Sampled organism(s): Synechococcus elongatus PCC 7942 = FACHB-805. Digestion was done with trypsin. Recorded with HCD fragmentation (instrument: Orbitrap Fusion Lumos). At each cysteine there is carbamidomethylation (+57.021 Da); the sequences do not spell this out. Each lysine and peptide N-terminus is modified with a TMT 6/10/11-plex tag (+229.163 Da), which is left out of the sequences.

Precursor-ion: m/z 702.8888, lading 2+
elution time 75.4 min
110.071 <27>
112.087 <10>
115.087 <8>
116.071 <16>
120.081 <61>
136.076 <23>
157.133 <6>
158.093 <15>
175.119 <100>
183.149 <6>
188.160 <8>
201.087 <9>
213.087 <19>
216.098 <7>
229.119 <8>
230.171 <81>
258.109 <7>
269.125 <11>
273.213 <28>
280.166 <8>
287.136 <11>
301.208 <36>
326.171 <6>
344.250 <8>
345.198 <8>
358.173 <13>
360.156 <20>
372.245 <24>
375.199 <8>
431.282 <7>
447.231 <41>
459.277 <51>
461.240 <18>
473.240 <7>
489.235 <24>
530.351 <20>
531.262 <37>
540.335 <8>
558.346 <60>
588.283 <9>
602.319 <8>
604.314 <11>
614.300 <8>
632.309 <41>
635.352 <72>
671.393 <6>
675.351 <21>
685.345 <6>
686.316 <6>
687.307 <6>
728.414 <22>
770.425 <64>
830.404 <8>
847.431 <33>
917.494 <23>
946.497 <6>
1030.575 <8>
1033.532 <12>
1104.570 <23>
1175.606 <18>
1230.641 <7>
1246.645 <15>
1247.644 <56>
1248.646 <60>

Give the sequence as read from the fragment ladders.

The uncharged mass of the precursor at m/z 702.8888 (2+) is 1403.763 Da.

y series, C-terminal residue first, counted from water plus a proton (19.018):
y1 175.119: +156.101 = R
y3 375.199: +200.080 = possibly A + E (order not shown)
y5 635.352: +260.153 = possibly F + L/I (order not shown)
y7 847.431: +212.079 = possibly D + P (order not shown)
y8 946.497: +99.066 = V
y9 1033.532: +87.035 = S
y10 1104.570: +71.038 = A
How far from the last y ion to MH+? 300.20 = A with the terminal +229.16

Series: b; read from: N-terminus; start: a proton (1.007):
b1 301.208: +300.201 = A with the terminal +229.16
b2 372.245: +71.037 = A
b3 459.277: +87.032 = S
b4 558.346: +99.069 = V
b6 770.425: +212.079 = possibly D + P (order not shown)
b7 917.494: +147.069 = F
b8 1030.575: +113.081 = L/I
From the last b ion to the whole peptide (MH+ - H2O): 356.18 = unidentified residues

Partial sequence: AASV<gap 212.079>FL<gap 200.080>R. Leu and Ile weigh the same, so both are written L.

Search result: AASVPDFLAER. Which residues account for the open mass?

PD weighs 212.080, for the gap of 212.079.
AE weighs 200.080, for the gap of 200.080.
Its calculated mass is 1403.761 Da, and the precursor gives 1403.763.

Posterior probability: 0.99
Ions assigned:
112.087: imm R-NH3
120.081: imm F
158.093: y1-NH3
175.119: y1
201.087: AE internal
213.087: PD internal
230.171: cleaved tag
273.213: a1
287.136: y2-NH3
301.208: b1
344.250: a2
358.173: y3-NH3
360.156: PDF internal
372.245: b2
375.199: y3
431.282: a3
447.231: DFLA internal
459.277: b3
461.240: FLAE internal
473.240: PDFL internal
530.351: a4
540.335: b4-H2O
558.346: b4
635.352: y5
770.425: b6
830.404: y7-NH3
847.431: y7
917.494: b7
946.497: y8
1030.575: b8
1033.532: y9
1104.570: y10